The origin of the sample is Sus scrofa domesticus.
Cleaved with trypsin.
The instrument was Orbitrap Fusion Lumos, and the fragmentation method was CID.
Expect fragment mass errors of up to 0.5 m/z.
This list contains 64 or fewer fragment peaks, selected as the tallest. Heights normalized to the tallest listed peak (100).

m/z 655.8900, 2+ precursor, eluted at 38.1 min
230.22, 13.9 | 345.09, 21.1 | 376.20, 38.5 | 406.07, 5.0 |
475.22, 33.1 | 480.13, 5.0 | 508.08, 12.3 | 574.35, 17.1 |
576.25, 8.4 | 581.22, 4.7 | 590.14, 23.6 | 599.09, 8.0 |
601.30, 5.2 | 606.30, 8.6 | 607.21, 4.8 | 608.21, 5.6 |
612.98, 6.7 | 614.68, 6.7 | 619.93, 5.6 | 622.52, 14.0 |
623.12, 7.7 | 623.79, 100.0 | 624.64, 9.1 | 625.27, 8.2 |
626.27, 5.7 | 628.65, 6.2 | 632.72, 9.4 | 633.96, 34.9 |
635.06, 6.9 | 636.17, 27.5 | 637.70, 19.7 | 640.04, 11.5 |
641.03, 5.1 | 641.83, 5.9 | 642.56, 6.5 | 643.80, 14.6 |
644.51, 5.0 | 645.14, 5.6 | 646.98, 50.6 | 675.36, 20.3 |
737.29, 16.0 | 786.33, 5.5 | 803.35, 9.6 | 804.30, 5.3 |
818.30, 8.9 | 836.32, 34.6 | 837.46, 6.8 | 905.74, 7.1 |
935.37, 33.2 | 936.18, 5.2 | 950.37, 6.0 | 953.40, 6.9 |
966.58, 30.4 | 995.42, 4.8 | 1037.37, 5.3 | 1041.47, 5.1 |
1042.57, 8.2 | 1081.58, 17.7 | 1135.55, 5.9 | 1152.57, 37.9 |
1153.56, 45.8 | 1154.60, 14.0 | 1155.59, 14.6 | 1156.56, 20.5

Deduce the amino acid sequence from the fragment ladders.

The 2+ precursor ion, m/z 655.8900, has neutral mass 1309.765 Da.

y series, read from the C-terminus, starting from water plus a proton (19.018):
y1 376.20: +357.18 = K(+229.16)
y2 475.22: +99.02 = V
y3 574.35: +99.13 = V
y4 675.36: +101.01 = T
y5 803.35: +127.99 = Q
y6 966.58: +163.23 = Y
From the last y ion to the intact peptide (MH+): 344.19 = D with the terminal +229.16

We read the b series from the N-terminus, starting from a proton (1.007):
b1 345.09: +344.08 = D with the terminal +229.16
b2 508.08: +162.99 = Y
b3 636.17: +128.09 = Q
b4 737.29: +101.12 = T
b5 836.32: +99.03 = V
b6 935.37: +99.05 = V
From the last b ion to the whole peptide (MH+ - H2O): 357.39 = K(+229.16)

The match is the peptide [TMT6plex]-DYQTVVK[TMT6plex]. Its calculated mass is 1309.765 Da.

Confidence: confident
Assignments: 345.09 is b1; 376.20 is y1; 475.22 is y2; 480.13 is a2; 508.08 is b2; 574.35 is y3; 608.21 is a3; 636.17 is b3; 646.98 is prec-H2O^2+; 675.36 is y4; 737.29 is b4; 786.33 is y5-NH3; 803.35 is y5; 804.30 is y5 isotope; 818.30 is b5-H2O; 836.32 is b5; 837.46 is b5 isotope; 935.37 is b6; 936.18 is b6 isotope; 966.58 is y6